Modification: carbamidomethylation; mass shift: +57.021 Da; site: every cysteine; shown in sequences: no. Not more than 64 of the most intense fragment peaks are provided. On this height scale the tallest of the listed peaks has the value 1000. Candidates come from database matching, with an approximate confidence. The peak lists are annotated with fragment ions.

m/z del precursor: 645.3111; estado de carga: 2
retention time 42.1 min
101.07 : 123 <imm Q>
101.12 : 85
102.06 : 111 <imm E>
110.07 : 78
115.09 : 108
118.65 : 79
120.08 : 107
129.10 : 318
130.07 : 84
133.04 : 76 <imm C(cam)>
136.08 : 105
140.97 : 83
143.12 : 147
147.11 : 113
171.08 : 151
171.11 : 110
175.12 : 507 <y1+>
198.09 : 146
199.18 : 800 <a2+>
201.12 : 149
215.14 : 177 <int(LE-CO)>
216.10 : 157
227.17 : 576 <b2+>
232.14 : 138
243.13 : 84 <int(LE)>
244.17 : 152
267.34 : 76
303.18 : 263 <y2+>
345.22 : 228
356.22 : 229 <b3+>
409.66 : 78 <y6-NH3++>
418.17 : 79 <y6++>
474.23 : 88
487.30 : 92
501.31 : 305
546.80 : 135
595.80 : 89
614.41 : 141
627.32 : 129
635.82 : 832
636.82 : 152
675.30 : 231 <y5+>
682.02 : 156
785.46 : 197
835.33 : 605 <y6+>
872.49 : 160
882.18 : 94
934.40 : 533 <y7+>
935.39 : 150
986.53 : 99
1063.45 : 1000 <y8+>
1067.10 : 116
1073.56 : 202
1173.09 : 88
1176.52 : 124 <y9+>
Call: LLEVCNEEQR
Estimated probability: 99%
Mods: only the fixed ones
Formula: C52H88N16O20S
Share of listed intensity explained: 49%
Measured neutral mass: 1288.608 Da
Order not shown by the fragments: N6-E8

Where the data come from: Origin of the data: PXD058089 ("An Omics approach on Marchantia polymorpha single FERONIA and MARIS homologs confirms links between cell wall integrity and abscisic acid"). Sample source (organism): Marchantia polymorpha. Sample conditions: run type: fraction series; material: thallus with rhizoids; pooled conditions: Tak-1, Tak-2, Mpfer-1, Mpmri-1; extract: strong cation exchange fractionation; fraction: SCX fraction 6. Protease: trypsin. Instrument: Q Exactive Plus; fragmentation: HCD.